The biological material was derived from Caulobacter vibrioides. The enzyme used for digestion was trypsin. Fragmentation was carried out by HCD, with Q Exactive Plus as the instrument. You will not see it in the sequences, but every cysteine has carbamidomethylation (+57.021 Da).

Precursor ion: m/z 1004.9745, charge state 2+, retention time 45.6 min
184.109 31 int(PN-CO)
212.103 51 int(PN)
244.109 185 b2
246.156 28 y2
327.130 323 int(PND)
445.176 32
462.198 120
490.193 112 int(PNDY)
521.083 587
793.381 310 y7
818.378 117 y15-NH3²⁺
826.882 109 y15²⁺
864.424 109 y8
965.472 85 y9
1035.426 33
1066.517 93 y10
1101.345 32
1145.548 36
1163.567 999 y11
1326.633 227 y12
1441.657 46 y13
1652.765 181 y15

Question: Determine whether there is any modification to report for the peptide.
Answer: No, there is none to report.

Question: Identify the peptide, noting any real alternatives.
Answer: WGLPNDYPTTAPAYSEAR
Estimated confidence: 99%